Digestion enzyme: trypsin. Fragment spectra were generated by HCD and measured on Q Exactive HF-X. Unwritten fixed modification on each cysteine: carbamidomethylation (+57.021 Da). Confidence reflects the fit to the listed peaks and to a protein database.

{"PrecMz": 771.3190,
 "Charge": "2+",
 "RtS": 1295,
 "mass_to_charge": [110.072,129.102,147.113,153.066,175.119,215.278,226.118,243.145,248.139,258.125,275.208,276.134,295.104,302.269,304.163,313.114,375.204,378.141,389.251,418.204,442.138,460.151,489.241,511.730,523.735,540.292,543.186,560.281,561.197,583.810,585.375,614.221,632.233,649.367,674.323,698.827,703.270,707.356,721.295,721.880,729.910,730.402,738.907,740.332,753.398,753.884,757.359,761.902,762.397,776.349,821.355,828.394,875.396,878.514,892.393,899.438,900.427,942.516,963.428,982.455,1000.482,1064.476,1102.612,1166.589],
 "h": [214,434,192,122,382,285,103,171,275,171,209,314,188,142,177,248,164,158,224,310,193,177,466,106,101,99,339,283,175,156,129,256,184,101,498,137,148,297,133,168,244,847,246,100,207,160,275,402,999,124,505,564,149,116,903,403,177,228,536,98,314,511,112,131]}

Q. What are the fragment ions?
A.
175.119: y1+
304.163: y2+
418.204: y3+
489.241: y4+
560.281: y5+
674.323: y6+
821.355: y7+
892.393: y8+
963.428: y9+
1064.476: y10+
757.359: y7-CH4SO+
828.394: y8-CH4SO+
899.438: y9-CH4SO+
1000.482: y10-CH4SO+
523.735: y10-H2O++
313.114: b4-H2O+
460.151: b5-H2O+
561.197: b6-H2O+
632.233: b7-H2O+
703.270: b8-H2O+

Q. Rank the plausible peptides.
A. EGGSM[Oxidation]TAAM[Oxidation]NAANER (confidence 99%)

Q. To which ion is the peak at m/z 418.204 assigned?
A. m/z 418.204 is labelled y3+, which refers to the last 3 residues (NER), charge 1+.

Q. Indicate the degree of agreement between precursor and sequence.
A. -0.8 ppm, based on a calculated m/z of 771.3196.